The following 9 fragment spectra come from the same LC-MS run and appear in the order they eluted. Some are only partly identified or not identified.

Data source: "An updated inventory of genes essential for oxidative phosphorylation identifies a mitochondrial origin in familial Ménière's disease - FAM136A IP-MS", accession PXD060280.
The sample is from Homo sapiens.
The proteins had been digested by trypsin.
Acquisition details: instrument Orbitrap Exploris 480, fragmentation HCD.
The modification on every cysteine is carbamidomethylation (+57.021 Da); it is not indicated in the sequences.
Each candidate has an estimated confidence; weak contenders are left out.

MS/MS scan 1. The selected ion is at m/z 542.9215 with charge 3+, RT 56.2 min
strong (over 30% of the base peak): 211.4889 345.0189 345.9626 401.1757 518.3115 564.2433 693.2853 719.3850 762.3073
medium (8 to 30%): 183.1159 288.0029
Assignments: 518.31 (y4), 719.39 (y6), 401.18 (b3), 564.24 (b4), 693.29 (b5), 762.31 (b6-H2O)
Proposed peptide: REDYESQSNPVFR
Est. probability: 90%
Bonds covered: 5 of 12; From protein: Chloride channel CLIC-like protein 1 (CLCC1, Q96S66); Order not shown by the fragments: R1-D3, S6-Q7, S8-N9, P10-R13

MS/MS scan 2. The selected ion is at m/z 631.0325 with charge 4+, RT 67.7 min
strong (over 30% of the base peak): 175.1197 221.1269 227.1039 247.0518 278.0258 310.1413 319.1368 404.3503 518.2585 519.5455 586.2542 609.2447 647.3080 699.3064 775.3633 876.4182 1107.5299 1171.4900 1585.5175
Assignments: 175.12 (y1), 518.26 (y4), 647.31 (y5), 775.36 (y6), 876.42 (y7), 1171.49 (b10), 586.25 (b10^2+), 699.31 (b12^2+), 227.10 (int. PE)
Proposed peptide: RHLANMM[Oxidation]GEDPETFTQEDIDR
Est. probability: 45%
Close rivals: RHLANM[Oxidation]MGEDPETFTQEDIDR (40%)
The doubt is over which residue is modified.
From protein: Small ribosomal subunit protein uS9m (MRPS9, P82933)

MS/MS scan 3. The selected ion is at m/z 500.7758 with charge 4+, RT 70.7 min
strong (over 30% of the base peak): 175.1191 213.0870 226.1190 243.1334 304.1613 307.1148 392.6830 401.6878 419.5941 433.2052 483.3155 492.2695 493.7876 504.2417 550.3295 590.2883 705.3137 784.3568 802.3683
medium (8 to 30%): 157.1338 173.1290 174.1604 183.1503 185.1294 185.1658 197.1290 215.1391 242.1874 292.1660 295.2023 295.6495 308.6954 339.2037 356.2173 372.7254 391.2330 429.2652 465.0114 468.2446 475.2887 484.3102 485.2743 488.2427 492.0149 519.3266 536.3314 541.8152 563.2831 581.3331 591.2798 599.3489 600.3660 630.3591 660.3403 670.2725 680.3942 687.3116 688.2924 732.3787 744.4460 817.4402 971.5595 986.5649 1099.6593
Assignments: 175.12 (y1), 304.16 (y2), 433.21 (y3), 504.24 (y4), 591.28 (y5), 705.31 (y6), 802.37 (y7), 401.69 (y7^2+), 292.17 (b2), 519.33 (b4), 308.70 (b5^2+), 744.45 (b6), 372.73 (b6^2+), 429.27 (b7^2+), 986.56 (b8), 493.79 (b8^2+), 1099.66 (b9), 550.33 (b9^2+), 687.31 (y6-H2O), 688.29 (y6-NH3), 784.36 (y7-H2O), 392.68 (y7-H2O^2+), 563.28 (y10-H2O^2+), 732.38 (y13-H2O^2+), 599.35 (b5-NH3), 485.27 (b8-NH3^2+), 541.82 (b9-NH3^2+), 197.13 (int. VP), 215.14 (int. LE-CO), 226.12 (int. PQ), 243.13 (int. LE), 339.20 (int. PQL), 356.22 (int. LEI), 391.23 (int. YKV), 468.24 (int. PQLE), 581.33 (int. PQLEI), 680.39 (int. PQLEIV)
Proposed peptide: KYKVPQLEIVPNSAEER
Est. probability: 99%
Bonds covered: 14 of 16; From protein: Alpha-S1-casein (CSN1S1, P02662); Order not shown by the fragments: K1-Y2, K3-V4

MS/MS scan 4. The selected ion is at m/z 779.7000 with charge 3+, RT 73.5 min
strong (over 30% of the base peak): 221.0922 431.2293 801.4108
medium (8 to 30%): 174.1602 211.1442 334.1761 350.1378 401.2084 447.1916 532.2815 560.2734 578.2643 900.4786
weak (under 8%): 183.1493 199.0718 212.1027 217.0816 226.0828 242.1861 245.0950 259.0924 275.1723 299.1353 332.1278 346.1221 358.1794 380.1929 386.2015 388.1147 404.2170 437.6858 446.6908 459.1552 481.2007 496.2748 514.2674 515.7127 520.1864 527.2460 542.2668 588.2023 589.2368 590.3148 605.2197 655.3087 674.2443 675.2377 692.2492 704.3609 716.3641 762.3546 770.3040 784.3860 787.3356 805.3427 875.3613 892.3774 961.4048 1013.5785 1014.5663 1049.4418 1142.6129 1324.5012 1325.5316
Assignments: 275.17 (y2), 404.22 (y3), 590.31 (y5), 704.36 (y6), 801.41 (y7), 401.21 (y7^2+), 900.48 (y8), 1013.58 (y9), 1142.61 (y10), 605.22 (b5), 692.25 (b6), 805.34 (b7), 892.38 (b8), 1324.50 (b12), 386.20 (y3-H2O), 784.39 (y7-NH3), 212.10 (b2-CH4SO), 388.11 (b3-NH3), 459.16 (b4-NH3), 588.20 (b5-NH3), 674.24 (b6-H2O), 675.24 (b6-NH3), 787.34 (b7-H2O), 875.36 (b8-NH3), 961.40 (b9-H2O), 299.14 (int. PNS), 527.25 (int. PNSVE), 655.31 (int. PNSVEQ)
Proposed peptide: QM[Oxidation]EAESISSSEEIVPNSVEQK
Est. probability: 99%
Bonds covered: 12 of 20; From protein: Alpha-S1-casein (CSN1S1, P02662); Order not shown by the fragments: Q1-E5, S9-E11, S17-V18, Q20-K21

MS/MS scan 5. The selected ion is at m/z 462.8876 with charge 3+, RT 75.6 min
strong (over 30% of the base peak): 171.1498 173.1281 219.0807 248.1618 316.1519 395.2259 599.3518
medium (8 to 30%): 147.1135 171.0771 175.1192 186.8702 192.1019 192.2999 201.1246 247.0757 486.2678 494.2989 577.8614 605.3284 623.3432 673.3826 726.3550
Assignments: 147.11 (y1), 248.16 (y2), 494.30 (y4), 623.34 (y5), 201.12 (b2), 316.15 (b3), 605.33 (y5-H2O), 173.13 (a2), 219.08 (int. DM-CO), 247.08 (int. DM)
Proposed peptide: TVDMESTEVFTK
Est. probability: 99%
Bonds covered: 6 of 11; From protein: Alpha-S2-casein (CSN1S2, P02663); Order not shown by the fragments: T1-V2, M4-T7, V9-F10

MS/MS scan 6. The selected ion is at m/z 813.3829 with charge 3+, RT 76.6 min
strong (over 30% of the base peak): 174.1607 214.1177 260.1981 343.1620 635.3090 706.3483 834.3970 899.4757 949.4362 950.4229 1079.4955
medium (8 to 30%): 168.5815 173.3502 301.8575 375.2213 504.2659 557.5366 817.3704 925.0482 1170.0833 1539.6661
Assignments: 260.20 (y2), 375.22 (y3), 504.27 (y4), 635.31 (y5), 706.35 (y6), 834.40 (y7), 949.44 (y8), 1539.67 (y14), 214.12 (b2), 343.16 (b3), 899.48 (b8), 817.37 (y7-NH3)
Proposed peptide: VNELSKDIGSESTEDQAMEDIK
Est. probability: 90%
Bonds covered: 10 of 21; From protein: Alpha-S1-casein (CSN1S1, P02662); Order not shown by the fragments: V1-N2, L4-I8, G9-E14, I21-K22

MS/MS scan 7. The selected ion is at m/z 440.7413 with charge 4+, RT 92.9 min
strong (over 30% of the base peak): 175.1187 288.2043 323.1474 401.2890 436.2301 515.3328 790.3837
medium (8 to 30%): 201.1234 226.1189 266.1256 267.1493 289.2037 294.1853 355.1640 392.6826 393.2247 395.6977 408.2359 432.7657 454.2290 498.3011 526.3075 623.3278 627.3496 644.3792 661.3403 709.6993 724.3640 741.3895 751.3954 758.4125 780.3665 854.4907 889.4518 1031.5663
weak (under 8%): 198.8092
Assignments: 175.12 (y1), 288.20 (y2), 401.29 (y3), 515.33 (y4), 644.38 (y5), 758.41 (y6), 266.13 (b2), 323.15 (b3), 436.23 (b4), 267.15 (b5^2+), 661.34 (b6), 790.38 (b7), 395.70 (b7^2+), 889.45 (b8), 498.30 (y4-NH3), 627.35 (y5-NH3), 741.39 (y6-NH3), 408.24 (a4), 226.12 (int. PQ), 355.16 (int. PQE), 454.23 (int. PQEV)
Proposed peptide: HQGLPQEVLNENLLR
Est. probability: 99%
Bonds covered: 13 of 14; From protein: Alpha-S1-casein (CSN1S1, P02662); Order not shown by the fragments: H1-Q2

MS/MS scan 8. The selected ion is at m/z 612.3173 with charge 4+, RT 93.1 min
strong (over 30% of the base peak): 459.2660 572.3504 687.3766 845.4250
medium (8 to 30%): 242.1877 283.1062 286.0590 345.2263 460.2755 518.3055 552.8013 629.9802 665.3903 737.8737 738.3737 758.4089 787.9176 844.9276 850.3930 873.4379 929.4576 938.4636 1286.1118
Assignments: 345.23 (y3), 459.27 (y4), 572.35 (y5), 687.38 (y6), 758.41 (y7), 873.44 (y8), 242.19 (b2), 518.31 (b4), 737.87 (b12^2+), 844.93 (b14^2+), 929.46 (b16-NH3^2+), 738.37 (b12^2+ M+1), 845.43 (b14^2+ M+1)
Proposed peptide: IKFEMEQNLRQGVDADINGLR
Est. probability: 90%
Bonds covered: 9 of 20; From protein: Keratin, type I cytoskeletal 9 (KRT9, P35527); Order not shown by the fragments: I1-K2, F3-E4, M5-G12, G19-R21

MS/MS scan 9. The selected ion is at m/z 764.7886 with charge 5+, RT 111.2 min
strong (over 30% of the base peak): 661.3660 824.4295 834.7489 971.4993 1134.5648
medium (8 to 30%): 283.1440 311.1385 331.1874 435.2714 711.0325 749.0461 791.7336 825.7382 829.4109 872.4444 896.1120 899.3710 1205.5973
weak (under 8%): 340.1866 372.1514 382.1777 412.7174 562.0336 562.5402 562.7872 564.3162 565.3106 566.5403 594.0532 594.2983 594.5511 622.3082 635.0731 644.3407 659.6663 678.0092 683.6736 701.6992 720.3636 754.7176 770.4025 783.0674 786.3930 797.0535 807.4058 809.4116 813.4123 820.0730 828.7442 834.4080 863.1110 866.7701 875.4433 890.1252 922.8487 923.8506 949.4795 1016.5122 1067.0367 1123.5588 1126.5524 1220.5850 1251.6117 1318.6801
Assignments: 435.27 (y3), 564.32 (y4), 661.37 (y5), 331.19 (y5^2+), 824.43 (y6), 412.72 (y6^2+), 971.50 (y7), 1134.56 (y8), 1205.60 (y9), 1318.68 (y10), 809.41 (b14^2+), 1016.51 (b18^2+), 678.01 (b18^3+), 711.03 (b19^3+), 749.05 (b20^3+), 791.73 (b21^3+), 1251.61 (b22^2+), 834.75 (b22^3+), 872.44 (b23^3+), 896.11 (b24^3+), 644.34 (y5-NH3), 807.41 (y6-NH3), 594.30 (y9-H2O^2+), 283.14 (int. YF-CO), 311.14 (int. YF), 340.19 (int. PEL), 372.15 (int. NQE), 382.18 (int. AYF)
Proposed peptide: LHSMKEGIHAQQKEPM[Oxidation]IGVNQELAYFYPELFR
Est. probability: 80%
Close rivals: LHSM[Oxidation]KEGIHAQQKEPMIGVNQELAYFYPELFR (5%)
The doubt is over which residue is modified.
From protein: Alpha-S1-casein (CSN1S1, P02662)